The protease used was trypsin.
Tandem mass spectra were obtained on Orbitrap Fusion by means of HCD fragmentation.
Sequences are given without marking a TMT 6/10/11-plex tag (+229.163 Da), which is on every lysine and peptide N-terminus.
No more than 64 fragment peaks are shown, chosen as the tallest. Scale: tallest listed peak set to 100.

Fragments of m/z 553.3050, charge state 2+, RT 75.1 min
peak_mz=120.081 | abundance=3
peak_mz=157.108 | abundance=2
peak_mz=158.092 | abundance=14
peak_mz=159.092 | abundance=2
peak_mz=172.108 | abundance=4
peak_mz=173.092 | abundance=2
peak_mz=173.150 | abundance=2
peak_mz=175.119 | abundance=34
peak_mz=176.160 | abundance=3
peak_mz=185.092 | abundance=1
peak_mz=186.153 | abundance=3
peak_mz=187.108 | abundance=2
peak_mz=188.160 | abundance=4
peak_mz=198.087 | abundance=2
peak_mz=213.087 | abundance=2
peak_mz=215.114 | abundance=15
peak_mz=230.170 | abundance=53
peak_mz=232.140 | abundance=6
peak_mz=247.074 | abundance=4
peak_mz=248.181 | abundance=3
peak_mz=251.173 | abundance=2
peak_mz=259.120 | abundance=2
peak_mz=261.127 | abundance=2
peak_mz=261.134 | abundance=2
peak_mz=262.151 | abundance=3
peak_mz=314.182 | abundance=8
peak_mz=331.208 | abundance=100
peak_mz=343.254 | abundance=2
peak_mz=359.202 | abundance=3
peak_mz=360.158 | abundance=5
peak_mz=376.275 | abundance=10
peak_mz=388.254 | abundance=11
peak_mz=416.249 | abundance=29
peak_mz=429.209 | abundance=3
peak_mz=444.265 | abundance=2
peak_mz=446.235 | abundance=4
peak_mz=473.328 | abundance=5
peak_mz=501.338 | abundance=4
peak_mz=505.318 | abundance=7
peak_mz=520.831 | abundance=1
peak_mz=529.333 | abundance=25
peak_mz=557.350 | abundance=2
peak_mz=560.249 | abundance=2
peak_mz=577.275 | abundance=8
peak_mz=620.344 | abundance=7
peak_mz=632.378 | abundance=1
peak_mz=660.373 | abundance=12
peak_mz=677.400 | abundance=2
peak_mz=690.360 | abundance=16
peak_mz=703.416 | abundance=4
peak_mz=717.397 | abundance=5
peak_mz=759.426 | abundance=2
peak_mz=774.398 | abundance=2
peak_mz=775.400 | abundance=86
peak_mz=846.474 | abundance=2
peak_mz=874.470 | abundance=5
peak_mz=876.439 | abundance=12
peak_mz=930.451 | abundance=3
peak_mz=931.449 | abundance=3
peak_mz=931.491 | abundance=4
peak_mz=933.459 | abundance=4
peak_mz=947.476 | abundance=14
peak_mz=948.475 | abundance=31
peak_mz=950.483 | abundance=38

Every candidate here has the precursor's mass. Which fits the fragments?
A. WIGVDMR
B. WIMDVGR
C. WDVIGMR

Select B (WIMDVGR). Counting the matched b and y ions gives 6 for A, 12 for B and 4 for C.

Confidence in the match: secure, 99%
Interpreted peaks: 175.12 (y(1)); 232.14 (y(2)); 331.21 (y(3)); 446.24 (y(4)); 577.28 (y(5)); 690.36 (y(6)); 416.25 (b(1)); 529.33 (b(2)); 660.37 (b(3)); 775.40 (b(4)); 874.47 (b(5)); 931.49 (b(6)); 157.11 (y(1)-H2O); 158.09 (y(1)-NH3); 215.11 (y(2)-NH3); 314.18 (y(3)-NH3); 429.21 (y(4)-NH3); 560.25 (y(5)-NH3); 388.25 (a(1)); 501.34 (a(2)); 632.38 (a(3)); 846.47 (a(5)); 247.07 (MD internal); 360.16 (IMD internal); 159.09 (Imm-W); 230.17 (cleaved tag)